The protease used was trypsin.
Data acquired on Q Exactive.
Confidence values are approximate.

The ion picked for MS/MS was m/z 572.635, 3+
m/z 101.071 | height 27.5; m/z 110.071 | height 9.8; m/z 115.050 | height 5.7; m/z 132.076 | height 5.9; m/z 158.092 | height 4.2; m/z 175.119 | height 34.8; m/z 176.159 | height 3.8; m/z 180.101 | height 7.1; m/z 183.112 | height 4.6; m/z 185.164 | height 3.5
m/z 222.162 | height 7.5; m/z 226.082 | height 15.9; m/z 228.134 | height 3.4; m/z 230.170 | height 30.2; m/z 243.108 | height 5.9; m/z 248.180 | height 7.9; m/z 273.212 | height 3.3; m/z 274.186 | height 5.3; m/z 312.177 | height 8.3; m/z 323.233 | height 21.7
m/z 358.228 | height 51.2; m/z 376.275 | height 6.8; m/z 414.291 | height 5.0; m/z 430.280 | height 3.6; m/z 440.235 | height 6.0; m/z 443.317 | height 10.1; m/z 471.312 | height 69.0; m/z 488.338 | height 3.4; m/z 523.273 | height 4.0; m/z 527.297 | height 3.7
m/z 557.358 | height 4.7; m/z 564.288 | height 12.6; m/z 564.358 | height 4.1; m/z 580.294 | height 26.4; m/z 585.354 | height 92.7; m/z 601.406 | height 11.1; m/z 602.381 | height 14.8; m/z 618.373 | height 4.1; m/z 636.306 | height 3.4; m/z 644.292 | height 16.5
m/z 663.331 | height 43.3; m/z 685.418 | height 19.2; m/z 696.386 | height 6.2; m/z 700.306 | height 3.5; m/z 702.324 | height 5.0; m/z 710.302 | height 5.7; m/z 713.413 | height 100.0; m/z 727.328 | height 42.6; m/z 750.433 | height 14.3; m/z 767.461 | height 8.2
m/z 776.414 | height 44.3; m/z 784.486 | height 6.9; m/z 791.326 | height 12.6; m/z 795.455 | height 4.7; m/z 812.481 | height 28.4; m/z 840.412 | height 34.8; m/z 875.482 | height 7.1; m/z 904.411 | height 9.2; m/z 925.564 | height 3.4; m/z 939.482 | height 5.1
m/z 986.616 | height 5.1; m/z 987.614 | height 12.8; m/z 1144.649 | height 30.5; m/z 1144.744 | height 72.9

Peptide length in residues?
It has 13 residues.

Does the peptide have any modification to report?
Yes, it carries a TMT 6/10/11-plex tag on the N-terminus, oxidation on M8 and oxidation on M10.

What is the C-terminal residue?
Arginine, R.

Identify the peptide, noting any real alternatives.
[TMT6plex]-AGLNQVIM[Oxidation]GM[Oxidation]QHR
Confidence: 0.99

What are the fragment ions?
101.07 [immonium Q], 110.07 [immonium H], 158.09 [y1-17], 175.12 [y1], 228.13 [internal LN], 230.17 [cleaved tag], 243.11 [internal NQ], 273.21 [a1], 312.18 [y2], 358.23 [b2], 440.24 [y3], 443.32 [a3], 471.31 [b3], 523.27 [y4-64], 557.36 [a4], 580.29 [y5-64], 585.35 [b4], 644.29 [y5], 685.42 [a5], 696.39 [b5-17], 713.41 [b5], 727.33 [y6-64], 784.49 [a6], 791.33 [y6], 795.46 [b6-17], 812.48 [b6], 840.41 [y7-64], 904.41 [y7], 925.56 [b7], 939.48 [y8-64]

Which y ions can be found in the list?
y1, y2, y3, y5, y6 and y7.

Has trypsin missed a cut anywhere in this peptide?
No missed sites.